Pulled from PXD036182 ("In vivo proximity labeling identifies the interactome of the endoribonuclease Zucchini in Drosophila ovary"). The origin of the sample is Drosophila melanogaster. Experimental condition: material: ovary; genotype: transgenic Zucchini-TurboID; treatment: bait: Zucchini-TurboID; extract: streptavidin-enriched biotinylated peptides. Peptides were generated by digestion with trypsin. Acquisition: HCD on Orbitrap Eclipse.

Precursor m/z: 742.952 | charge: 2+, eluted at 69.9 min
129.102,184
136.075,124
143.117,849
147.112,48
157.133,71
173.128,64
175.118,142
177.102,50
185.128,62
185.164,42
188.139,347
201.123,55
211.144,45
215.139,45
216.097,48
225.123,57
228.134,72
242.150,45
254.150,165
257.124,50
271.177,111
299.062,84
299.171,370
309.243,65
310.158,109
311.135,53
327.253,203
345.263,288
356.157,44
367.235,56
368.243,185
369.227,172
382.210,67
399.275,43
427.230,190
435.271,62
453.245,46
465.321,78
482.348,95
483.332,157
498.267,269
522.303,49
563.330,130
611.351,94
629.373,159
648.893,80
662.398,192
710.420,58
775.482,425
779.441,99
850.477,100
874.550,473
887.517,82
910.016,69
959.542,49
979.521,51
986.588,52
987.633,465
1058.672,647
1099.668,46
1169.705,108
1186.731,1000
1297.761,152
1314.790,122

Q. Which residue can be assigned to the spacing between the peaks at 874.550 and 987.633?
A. A difference of 113.083 is observed; it matches leucine or isoleucine (L/I), residue mass 113.084.

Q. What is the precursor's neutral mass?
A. That works out to 1483.889 Da: (m/z − 1.00728) × 2.

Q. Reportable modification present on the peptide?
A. Yes, report carbamidomethylation on the N-terminus.

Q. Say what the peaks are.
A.
1186.731	y10+
143.117	a1+
1058.672	y9+
874.550	y7+
987.633	y8+
775.482	y6+
299.171	b2+
498.267	b4+
662.398	y5+
427.230	b3+
1297.761	y11-NH3+
175.118	y1+
563.330	y4+
1314.790	y11+
271.177	a2+
1169.705	y10-NH3+
611.351	b5+
228.134	internal VQ
157.133	internal AL-CO
185.128	internal AL
435.271	y3+
710.420	b6+
257.124	internal QQ

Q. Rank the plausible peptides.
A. [Carbamidomethyl]-LQQALVLVQFLR (strong)

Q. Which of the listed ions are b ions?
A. b2, b3, b4, b5 and b6.